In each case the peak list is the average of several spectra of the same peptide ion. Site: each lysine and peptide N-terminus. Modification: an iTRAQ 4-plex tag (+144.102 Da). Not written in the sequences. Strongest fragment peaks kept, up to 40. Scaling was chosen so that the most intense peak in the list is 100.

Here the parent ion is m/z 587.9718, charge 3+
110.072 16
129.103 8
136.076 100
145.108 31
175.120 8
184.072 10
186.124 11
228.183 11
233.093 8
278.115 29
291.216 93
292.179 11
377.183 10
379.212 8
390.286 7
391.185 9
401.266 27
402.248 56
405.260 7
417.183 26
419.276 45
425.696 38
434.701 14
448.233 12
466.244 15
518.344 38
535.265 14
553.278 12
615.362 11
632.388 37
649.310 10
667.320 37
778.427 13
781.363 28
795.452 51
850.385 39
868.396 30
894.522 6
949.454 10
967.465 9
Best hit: FSSSNNSVYNVQK
Confidence: 0.99
Other contenders: none in contention
Modified residues: only the fixed ones | Formula: C71[13C]6H120N20[15N]2O25 | Monoisotopic mass: 1760.8937 Da | Matched intensity: 82% | Cleavages seen: 12 of 12 | Protein match: Merozoite surface protein 1 (MSP1, Q8I0U8) | Position in protein: 551-563 | Protein's organism: Plasmodium falciparum | Residues the ladder does not order: none
Fragment annotation: immonium Y at 136.076, intact tag at 145.108, YN internal at 278.115, y1 at 291.216, b1 at 292.179, VYN internal at 377.183, b2 at 379.212, y2-18 at 401.266, y2-17 at 402.248, y2 at 419.276, b3-18 at 448.233, b3 at 466.244, y3 at 518.344, b4-18 at 535.265, b4 at 553.278, y4-17 at 615.362, y4 at 632.388, b5-18 at 649.310, b5 at 667.320, y5-17 at 778.427, b6 at 781.363, y5 at 795.452, b7-18 at 850.385, b7 at 868.396, y6 at 894.522, b8-18 at 949.454, b8 at 967.465

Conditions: The biological material was derived from Plasmodium falciparum. Peptide fragmentation: HCD.